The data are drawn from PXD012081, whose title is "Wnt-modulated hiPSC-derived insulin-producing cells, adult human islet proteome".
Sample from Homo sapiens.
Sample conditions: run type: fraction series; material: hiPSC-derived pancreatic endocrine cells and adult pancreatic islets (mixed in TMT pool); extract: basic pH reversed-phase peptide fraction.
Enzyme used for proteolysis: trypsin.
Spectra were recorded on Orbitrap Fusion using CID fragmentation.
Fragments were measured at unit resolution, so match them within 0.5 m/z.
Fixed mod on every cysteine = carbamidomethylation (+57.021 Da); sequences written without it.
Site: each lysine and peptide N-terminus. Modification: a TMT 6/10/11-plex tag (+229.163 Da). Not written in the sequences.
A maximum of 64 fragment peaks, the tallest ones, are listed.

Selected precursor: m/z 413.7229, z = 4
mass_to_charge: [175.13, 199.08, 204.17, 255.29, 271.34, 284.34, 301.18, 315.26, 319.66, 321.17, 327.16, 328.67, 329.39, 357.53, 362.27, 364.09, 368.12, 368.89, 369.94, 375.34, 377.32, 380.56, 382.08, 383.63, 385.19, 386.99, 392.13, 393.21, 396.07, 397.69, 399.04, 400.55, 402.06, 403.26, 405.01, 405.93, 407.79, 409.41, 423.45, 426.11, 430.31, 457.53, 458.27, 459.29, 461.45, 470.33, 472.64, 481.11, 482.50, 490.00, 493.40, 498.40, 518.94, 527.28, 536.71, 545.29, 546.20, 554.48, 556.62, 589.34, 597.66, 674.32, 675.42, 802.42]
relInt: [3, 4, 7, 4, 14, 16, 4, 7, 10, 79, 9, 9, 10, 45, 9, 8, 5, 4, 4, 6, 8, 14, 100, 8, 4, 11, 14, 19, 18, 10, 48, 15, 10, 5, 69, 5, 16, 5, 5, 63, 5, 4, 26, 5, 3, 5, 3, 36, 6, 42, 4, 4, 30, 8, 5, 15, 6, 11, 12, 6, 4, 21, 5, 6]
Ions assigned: 426.11 y7^2, 399.04 y10^3, 357.53 y6^2, 490.00 y8^2, 458.27 b2, 674.32 b4, 284.34 y7^3, 545.29 b3, 271.34 y4^2, 556.62 b8^2, 554.48 y9^2, 327.16 y8^3, 527.28 b3-18, 802.42 b5, 546.20 b3 M+1, 675.42 b4 M+1, 459.29 b2 M+1, 430.31 a2, 470.33 b6^2, 301.18 a1, 385.19 y3, 175.13 y1
Best match: VESEQHGDRLPR (confidence 99%)
Modifications: only the fixed ones
Theoretical neutral mass: 1650.8641 Da
Precursor error: -1.0 ppm
Intensity explained: 38%
Precursor neutral mass: 1650.862 Da
Order taken from the database: V1-E2, G7-D8, L10-P11